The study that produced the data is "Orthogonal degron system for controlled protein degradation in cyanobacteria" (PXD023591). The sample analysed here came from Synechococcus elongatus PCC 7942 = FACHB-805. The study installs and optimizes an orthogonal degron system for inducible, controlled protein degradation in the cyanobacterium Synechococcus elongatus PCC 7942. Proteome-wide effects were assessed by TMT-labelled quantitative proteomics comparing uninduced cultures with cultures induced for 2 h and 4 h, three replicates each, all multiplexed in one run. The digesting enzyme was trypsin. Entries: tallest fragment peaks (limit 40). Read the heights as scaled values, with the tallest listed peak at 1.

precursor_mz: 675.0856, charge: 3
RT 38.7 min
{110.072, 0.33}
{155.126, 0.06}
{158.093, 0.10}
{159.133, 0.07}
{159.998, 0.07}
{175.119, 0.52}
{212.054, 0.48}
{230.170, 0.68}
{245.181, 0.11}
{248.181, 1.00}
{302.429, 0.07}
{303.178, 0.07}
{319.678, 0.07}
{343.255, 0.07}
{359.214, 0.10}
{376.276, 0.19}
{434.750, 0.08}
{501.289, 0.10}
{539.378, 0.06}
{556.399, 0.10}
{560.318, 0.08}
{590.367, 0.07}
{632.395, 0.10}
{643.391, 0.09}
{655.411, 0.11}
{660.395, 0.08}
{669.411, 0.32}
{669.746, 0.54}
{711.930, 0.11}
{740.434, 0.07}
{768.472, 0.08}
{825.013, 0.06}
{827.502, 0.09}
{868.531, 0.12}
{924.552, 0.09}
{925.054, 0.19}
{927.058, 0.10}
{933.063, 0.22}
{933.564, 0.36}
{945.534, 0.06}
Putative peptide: [TMT6plex]-EQK[TMT6plex]PVRPELISLR
Reliability: 99%
PTMs: a TMT 6/10/11-plex tag on the N-terminus and a TMT 6/10/11-plex tag on K3
Formula: C85[13C]8H161N23[15N]2O24
Theoretical neutral mass: 2022.2355 Da
Cleavages seen: 8 of 12
Observed mass: 2022.235 Da
What each peak is: {"y1-NH3": 158.093, "y1": 175.119, "cleaved tag": 230.170, "b1": 359.214, "y10(2+)": 590.367, "prec-NH3(3+)": 669.411, "prec-NH3(3+) 13C": 669.746, "b8(2+)": 711.930, "b9(2+)": 768.472, "b10(2+)": 825.013, "y7": 827.502, "b11(2+)": 868.531, "b4-NH3": 924.552}